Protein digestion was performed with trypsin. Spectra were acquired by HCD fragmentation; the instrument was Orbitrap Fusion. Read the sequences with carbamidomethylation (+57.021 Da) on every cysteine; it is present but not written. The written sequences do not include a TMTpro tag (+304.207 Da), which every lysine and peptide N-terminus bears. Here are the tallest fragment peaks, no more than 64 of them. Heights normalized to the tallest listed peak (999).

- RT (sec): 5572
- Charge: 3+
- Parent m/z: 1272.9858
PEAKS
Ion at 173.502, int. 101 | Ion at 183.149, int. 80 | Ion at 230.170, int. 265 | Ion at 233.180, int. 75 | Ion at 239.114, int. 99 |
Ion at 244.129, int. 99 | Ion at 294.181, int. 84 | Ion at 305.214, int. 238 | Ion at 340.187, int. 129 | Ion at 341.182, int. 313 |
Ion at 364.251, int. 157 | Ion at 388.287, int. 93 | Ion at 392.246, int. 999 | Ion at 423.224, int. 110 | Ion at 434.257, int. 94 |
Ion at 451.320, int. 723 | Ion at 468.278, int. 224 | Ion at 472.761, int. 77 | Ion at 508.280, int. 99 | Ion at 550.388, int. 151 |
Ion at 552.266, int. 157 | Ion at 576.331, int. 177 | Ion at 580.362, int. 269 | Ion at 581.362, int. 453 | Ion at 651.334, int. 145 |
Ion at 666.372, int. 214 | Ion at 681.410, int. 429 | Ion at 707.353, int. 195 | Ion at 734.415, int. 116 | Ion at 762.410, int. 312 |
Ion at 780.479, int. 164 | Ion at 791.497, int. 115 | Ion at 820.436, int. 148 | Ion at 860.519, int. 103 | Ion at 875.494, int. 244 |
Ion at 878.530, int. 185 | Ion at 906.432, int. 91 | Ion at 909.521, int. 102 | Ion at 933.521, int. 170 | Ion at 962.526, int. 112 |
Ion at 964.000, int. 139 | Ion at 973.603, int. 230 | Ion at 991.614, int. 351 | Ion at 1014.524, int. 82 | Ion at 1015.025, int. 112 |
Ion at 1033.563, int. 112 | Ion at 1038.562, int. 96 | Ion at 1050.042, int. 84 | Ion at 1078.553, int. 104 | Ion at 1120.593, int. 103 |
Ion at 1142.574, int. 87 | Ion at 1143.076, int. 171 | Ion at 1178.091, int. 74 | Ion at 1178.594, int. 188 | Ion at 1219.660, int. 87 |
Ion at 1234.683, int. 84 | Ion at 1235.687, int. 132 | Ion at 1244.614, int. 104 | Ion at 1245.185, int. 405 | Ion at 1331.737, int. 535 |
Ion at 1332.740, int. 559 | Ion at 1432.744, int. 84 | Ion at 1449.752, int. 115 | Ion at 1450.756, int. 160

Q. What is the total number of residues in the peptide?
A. It contains 30 residues.

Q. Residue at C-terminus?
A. It is lysine (K).

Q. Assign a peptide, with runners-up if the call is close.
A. SPSWISASVTEPLEHTAGEAMPPVEEVTEK - 99%

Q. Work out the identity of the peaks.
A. [(392.246, "b(1)"), (451.320, "y(1)"), (1332.740, "y(9) isotope"), (1331.737, "y(9)"), (681.410, "y(3)"), (762.410, "b(4)"), (580.362, "y(2)"), (875.494, "b(5)"), (305.214, "tag ion"), (666.372, "y(9)(2+)"), (1178.594, "b(20)(2+) isotope"), (576.331, "b(3)"), (1143.076, "b(19)(2+) isotope"), (780.479, "y(4)"), (1450.756, "b(11) isotope"), (364.251, "a(1)"), (552.266, "int PPVEE"), (651.334, "int PPVEEV"), (340.187, "int EPL"), (734.415, "a(4)"), (1449.752, "b(11)"), (962.526, "b(6)"), (1033.563, "b(7)"), (423.224, "int PPVE"), (1120.593, "b(8)"), (909.521, "y(5)"), (239.114, "int HT"), (1038.562, "y(6)"), (1219.660, "b(9)"), (1142.574, "b(19)(2+)"), (294.181, "int PPV"), (1234.683, "y(8)"), (1178.091, "b(20)(2+)")]